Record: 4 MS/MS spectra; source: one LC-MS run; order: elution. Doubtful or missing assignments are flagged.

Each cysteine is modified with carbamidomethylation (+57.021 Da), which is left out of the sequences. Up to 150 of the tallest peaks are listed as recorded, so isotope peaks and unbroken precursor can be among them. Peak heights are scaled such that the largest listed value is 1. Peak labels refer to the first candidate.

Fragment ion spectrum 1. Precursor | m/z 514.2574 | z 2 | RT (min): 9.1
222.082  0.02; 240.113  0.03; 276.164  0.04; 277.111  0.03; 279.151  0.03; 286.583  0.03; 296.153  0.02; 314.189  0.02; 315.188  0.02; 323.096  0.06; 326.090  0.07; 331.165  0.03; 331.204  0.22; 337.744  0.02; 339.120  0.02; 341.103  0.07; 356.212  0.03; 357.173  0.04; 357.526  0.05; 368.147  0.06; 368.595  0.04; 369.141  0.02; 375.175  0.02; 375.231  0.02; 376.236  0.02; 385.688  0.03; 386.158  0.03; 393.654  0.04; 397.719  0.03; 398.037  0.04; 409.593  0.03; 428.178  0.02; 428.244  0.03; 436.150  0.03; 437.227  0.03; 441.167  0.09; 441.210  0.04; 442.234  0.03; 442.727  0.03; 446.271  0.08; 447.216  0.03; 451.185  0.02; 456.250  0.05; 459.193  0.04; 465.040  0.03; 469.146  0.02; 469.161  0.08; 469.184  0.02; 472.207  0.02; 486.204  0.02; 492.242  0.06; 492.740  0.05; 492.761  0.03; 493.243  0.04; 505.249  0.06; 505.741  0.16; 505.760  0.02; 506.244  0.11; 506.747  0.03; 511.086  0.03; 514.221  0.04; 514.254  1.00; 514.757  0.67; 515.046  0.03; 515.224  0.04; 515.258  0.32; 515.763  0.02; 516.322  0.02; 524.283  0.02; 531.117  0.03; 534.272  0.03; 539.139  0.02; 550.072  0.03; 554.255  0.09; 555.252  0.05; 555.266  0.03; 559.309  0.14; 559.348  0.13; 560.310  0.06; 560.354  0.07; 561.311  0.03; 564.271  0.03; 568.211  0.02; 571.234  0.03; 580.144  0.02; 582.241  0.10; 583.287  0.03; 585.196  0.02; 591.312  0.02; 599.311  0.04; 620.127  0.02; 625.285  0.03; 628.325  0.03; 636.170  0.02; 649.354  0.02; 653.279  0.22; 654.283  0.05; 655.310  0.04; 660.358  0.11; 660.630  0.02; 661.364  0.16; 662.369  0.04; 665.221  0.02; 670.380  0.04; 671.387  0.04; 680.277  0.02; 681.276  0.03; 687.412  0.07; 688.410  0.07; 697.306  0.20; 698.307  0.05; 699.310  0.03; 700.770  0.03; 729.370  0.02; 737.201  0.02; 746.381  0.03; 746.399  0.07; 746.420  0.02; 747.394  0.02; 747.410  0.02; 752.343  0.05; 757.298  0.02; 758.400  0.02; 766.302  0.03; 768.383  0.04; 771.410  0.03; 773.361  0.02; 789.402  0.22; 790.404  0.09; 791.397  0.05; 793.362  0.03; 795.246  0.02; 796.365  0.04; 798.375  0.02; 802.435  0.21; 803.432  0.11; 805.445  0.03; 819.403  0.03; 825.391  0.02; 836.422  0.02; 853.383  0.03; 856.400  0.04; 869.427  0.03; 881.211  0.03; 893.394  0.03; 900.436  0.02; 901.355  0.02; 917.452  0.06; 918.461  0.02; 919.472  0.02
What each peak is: 276.164 y2, 323.096 b3-H2O, 341.103 b3, 357.173 int DQL, 375.231 y3, 441.167 a4, 446.271 y4, 469.161 b4, 505.249 precursor-H2O 2+, 505.741 precursor-NH3 2+, 506.244 precursor-NH3 2+ M+1, 506.747 precursor-NH3 2+ M+2, 514.254 precursor 2+, 514.757 precursor 2+ M+1, 515.258 precursor 2+ M+2, 515.763 precursor 2+ M+3, 559.348 y5, 560.354 y5 M+1, 582.241 b5, 625.285 a6, 653.279 b6, 654.283 b6 M+1, 670.380 y6-NH3, 687.412 y6, 752.343 b7, 802.435 y7, 803.432 y7 M+1, 853.383 b8
Potential peptides:
1. QD(-h2o)DQLAVTR [0.70]

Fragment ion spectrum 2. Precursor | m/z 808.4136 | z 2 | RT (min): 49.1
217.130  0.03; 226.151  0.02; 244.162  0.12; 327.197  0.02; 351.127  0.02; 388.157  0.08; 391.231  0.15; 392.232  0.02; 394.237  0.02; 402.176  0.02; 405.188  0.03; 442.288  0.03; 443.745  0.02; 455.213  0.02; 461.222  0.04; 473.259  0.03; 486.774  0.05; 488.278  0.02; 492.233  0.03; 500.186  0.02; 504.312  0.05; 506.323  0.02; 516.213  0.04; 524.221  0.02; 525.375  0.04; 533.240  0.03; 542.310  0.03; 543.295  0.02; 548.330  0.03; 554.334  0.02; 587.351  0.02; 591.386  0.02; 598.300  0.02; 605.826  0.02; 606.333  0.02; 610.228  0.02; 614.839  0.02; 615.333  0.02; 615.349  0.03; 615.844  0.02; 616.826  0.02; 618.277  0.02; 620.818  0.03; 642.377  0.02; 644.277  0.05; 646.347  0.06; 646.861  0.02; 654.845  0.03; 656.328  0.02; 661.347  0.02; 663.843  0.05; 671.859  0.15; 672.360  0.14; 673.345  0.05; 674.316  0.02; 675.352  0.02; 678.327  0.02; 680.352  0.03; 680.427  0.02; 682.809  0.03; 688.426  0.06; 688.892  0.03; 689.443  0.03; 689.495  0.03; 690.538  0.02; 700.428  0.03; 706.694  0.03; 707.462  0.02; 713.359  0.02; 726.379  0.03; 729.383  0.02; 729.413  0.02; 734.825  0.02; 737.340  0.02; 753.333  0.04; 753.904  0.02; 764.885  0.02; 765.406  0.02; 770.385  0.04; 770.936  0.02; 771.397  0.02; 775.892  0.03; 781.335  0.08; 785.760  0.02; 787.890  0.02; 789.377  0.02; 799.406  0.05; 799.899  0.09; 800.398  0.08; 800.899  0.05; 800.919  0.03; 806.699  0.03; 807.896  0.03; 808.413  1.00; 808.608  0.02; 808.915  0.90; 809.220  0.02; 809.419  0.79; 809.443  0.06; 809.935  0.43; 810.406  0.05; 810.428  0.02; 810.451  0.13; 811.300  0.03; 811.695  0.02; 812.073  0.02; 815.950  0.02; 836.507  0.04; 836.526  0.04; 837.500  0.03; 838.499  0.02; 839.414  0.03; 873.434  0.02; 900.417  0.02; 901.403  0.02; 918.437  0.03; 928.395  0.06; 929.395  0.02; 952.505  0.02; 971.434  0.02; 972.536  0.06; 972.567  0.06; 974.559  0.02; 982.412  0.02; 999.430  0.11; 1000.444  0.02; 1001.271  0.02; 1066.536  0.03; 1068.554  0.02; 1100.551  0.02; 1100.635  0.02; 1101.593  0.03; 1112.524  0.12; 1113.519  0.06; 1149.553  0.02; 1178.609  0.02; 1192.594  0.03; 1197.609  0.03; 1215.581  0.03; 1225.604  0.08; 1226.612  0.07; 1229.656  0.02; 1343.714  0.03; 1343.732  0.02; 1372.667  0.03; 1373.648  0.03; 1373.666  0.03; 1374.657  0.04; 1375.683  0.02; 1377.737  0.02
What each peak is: 226.151 y2-H2O, 244.162 y2, 388.157 b3, 391.231 y3, 392.232 y3 M+1, 486.774 y8 2+, 504.312 y4, 516.213 b4, 614.839 y10 2+, 644.277 b5, 671.859 y11 2+, 672.360 y11 2+ M+1, 678.327 b11-NH3 2+, 688.426 y6, 753.333 a6, 764.885 y12 2+, 781.335 b6, 799.406 precursor-H2O 2+, 799.899 precursor-NH3 2+, 800.398 precursor-NH3 2+ M+1, 800.899 precursor-NH3 2+ M+2, 808.413 precursor 2+, 808.915 precursor 2+ M+1, 809.419 precursor 2+ M+2, 928.395 b7, 929.395 b7 M+1, 971.434 a8, 972.567 y8, 982.412 b8-NH3, 999.430 b8, 1112.524 b9, 1113.519 b9 M+1, 1197.609 a10, 1225.604 b10, 1226.612 b10 M+1, 1372.667 b11, 1373.666 b11 M+1
Potential peptides:
1. SWNQQHFALLFPK [0.99]

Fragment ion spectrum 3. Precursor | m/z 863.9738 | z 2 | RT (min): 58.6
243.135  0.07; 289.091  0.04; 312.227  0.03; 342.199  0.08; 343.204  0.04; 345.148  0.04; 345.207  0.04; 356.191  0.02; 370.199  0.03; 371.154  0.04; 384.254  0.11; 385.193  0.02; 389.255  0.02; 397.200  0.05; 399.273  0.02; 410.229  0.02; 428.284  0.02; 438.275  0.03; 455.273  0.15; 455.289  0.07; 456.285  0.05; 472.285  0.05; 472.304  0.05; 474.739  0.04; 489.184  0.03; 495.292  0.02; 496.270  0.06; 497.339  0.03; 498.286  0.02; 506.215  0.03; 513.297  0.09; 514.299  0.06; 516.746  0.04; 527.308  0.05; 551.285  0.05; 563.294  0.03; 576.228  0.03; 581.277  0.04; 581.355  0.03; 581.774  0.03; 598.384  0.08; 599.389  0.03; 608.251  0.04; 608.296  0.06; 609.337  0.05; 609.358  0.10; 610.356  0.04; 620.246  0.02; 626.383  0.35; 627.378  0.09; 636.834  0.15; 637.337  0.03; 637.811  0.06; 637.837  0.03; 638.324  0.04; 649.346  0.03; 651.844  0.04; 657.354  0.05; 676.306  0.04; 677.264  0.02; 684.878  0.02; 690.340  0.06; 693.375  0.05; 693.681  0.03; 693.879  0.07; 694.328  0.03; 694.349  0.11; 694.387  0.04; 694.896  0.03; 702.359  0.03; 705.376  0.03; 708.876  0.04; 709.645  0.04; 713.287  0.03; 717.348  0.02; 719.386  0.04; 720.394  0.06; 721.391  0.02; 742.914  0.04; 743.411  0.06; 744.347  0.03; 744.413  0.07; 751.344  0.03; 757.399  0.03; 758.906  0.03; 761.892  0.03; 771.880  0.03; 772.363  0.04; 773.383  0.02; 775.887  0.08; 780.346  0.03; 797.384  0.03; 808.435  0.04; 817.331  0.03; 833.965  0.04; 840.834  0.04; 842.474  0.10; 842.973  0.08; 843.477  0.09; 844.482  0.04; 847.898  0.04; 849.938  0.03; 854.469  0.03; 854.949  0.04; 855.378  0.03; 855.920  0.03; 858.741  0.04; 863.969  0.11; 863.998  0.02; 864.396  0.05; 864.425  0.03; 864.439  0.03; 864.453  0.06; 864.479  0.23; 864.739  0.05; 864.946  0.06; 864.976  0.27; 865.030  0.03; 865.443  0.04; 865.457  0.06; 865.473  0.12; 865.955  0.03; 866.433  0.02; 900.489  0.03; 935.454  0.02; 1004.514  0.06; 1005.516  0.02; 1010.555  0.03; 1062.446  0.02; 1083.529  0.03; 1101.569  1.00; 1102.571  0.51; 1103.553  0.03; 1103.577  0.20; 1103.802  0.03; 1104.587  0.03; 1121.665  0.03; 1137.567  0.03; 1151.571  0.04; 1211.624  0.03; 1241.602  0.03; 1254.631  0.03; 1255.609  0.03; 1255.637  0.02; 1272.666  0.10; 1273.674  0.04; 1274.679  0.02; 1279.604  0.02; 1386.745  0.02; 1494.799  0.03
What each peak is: 243.135 b2, 342.199 b3, 343.204 b3 M+1, 384.254 int VIK(carb), 455.289 b4, 496.270 b9-NH3 2+, 513.297 int EVIK(carb), 514.299 int EVIK(carb) M+1, 551.285 y11 2+, 563.294 y5, 598.384 a5, 599.389 a5 M+1, 609.358 b5-NH3, 610.356 b5-NH3 M+1, 626.383 b5, 636.834 y12 2+, 637.337 y12 2+ M+1, 637.837 y12 2+ M+2, 693.375 y13 2+, 693.879 y13 2+ M+1, 702.359 y7-NH3, 719.386 y7, 742.914 y14 2+, 743.411 y14 2+ M+1, 863.969 precursor 2+, 1004.514 y10, 1005.516 y10 M+1, 1101.569 y11, 1102.571 y11 M+1, 1103.577 y11 M+2, 1104.587 y11 M+3, 1272.666 y12, 1273.674 y12 M+1, 1274.679 y12 M+2
Potential peptides:
1. IEVIK(carb)PGDLGVDLTSK [0.40]

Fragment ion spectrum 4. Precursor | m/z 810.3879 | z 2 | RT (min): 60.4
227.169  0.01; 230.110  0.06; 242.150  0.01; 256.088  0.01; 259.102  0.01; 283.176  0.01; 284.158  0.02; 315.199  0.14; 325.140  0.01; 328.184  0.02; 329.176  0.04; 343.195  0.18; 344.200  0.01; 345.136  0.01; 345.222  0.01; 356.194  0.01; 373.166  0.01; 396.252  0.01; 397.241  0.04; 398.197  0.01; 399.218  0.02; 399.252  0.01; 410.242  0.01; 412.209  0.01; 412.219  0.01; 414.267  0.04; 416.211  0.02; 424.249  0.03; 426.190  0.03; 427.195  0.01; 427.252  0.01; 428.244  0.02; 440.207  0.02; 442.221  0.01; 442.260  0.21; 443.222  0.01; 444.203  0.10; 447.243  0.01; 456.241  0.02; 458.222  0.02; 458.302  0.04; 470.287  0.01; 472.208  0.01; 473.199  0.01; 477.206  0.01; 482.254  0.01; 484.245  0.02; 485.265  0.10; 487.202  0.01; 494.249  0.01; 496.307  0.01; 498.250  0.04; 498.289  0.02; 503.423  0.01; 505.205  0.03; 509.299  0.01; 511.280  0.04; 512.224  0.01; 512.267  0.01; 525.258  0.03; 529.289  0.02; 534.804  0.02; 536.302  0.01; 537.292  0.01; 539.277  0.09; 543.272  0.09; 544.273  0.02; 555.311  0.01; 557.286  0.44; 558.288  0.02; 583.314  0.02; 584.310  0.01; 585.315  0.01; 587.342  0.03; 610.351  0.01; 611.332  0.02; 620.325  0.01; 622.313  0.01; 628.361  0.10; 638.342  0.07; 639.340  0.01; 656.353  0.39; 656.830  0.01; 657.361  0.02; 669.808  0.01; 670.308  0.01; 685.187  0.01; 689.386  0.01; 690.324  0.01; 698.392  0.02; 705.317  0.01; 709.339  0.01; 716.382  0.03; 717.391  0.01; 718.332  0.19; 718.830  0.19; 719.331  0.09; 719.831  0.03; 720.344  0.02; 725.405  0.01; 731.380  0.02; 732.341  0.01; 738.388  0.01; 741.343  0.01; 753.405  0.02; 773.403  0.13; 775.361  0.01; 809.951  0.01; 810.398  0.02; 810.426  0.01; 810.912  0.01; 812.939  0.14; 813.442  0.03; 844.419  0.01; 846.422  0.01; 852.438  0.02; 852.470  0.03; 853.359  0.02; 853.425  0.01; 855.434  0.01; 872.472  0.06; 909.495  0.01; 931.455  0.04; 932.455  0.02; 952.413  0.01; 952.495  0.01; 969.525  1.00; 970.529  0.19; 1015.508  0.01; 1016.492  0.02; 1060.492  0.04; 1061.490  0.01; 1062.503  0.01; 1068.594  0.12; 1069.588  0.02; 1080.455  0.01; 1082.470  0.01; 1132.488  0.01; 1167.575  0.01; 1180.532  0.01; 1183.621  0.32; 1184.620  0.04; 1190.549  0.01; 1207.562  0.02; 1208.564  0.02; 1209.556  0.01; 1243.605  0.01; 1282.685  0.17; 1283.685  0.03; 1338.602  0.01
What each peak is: 356.194 y3, 484.245 y4, 583.314 y5, 669.808 y11 2+, 670.308 y11 2+ M+1, 718.332 y12 2+, 718.830 y12 2+ M+1, 719.331 y12 2+ M+2, 719.831 y12 2+ M+3, 844.419 y7, 931.455 y8, 932.455 y8 M+1, 1060.492 y9, 1061.490 y9 M+1, 1062.503 y9 M+2, 1190.549 y10-NH3, 1207.562 y10, 1208.564 y10 M+1, 1338.602 y11
Potential peptides:
1. ALPMFESNFVQVTH [0.85]

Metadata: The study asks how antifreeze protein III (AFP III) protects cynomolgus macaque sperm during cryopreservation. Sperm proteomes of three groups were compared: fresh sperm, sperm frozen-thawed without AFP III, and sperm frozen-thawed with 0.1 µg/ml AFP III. Sample conditions: organism: Macaca fascicularis; material: sperm. Enzymatic digestion was performed using trypsin. Acquisition was done on timsTOF Pro.